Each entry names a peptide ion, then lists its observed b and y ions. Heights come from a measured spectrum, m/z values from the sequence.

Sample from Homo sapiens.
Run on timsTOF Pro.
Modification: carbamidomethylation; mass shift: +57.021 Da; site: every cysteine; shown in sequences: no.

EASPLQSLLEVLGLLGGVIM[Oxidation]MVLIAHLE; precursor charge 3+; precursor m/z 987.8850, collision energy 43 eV
398.203 52 y3
469.241 41 y4
582.325 100 y5
593.322 69 y10 2+
671.367 6 y12 2+
695.409 57 y6
713.346 47 b7
756.420 56 y14 2+
794.477 35 y7
826.430 31 b8
925.518 51 y8
939.515 64 b9
947.549 68 y18 2+
1068.557 39 b10
1072.553 45 y9
1167.626 29 b11
1185.637 30 y10

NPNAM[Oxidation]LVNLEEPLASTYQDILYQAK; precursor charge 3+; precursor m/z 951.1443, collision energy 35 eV
622.356 49 y5
756.371 32 b7
805.925 46 y14 2+
850.467 35 y7
978.525 100 y8
1112.541 24 b10
1241.583 8 b11

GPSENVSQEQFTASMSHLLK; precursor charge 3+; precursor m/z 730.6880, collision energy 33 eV
260.197 47 y2
364.710 66 y6 2+
371.156 29 b4
373.281 19 y3
485.199 38 b5
494.268 34 y9 2+
510.340 66 y4
567.802 61 y10 2+
584.267 100 b6
597.372 65 y5
631.832 53 y11 2+
671.299 31 b7
696.353 29 y12 2+
728.412 30 y6
760.382 62 y13 2+
799.358 24 b8
803.898 75 y14 2+
815.444 19 y7
886.482 82 y8
910.454 74 y16 2+
928.401 16 b9
965.934 22 b18 2+
974.975 31 y17 2+
987.529 89 y9
1018.491 51 y18 2+
1022.476 42 b19 2+
1056.459 66 b10
1134.598 4 y10
1262.656 9 y11
1391.699 16 y12